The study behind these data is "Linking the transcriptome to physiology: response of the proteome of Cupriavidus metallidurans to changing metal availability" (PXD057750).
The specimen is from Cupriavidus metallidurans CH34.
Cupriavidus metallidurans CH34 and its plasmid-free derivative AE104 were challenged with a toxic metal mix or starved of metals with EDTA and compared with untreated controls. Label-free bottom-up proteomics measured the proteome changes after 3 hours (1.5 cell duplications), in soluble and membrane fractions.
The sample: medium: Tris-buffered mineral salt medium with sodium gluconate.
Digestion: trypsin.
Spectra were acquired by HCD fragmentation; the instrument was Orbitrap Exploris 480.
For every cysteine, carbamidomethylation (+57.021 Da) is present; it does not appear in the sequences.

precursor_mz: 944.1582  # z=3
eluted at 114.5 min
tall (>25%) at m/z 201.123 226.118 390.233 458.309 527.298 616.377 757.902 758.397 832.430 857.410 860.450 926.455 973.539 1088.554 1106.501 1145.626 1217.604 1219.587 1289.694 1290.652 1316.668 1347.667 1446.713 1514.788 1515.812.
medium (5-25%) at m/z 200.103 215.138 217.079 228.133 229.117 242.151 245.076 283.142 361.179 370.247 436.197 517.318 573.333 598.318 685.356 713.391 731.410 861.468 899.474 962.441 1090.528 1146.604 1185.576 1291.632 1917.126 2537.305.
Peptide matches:
#1 KGAIFVDELDEVPQGSTVIFSAHGVSK | very strong
Modifications: none
Chemical formula: C127H200N32O41
Theoretical neutral mass: 2829.4549 Da
Bonds covered: 15 of 26
Taxon: Cupriavidus metallidurans
Ions assigned: 201.123 = internal-TV, 217.079 = internal-DE-CO, 226.118 = internal-PQ, 229.117 = internal-LD, 242.151 = internal-GAI, 245.076 = internal-DE, 283.142 = internal-PQG, 370.247 = b4+, 390.233 = y4+, 517.318 = b5+, 527.298 = y5+, 616.377 = b6+, 685.356 = y7+, 713.391 = b7-H2O+, 731.410 = b7+, 757.902 = y15++, 758.397 = y15++ 13C, 832.430 = y8+, 860.450 = b8+, 973.539 = b9+, 1088.554 = b10+, 1145.626 = y11+, 1217.604 = b11+, 1289.694 = y13+, 1290.652 = b25-NH3++, 1316.668 = b12+, 1514.788 = y15+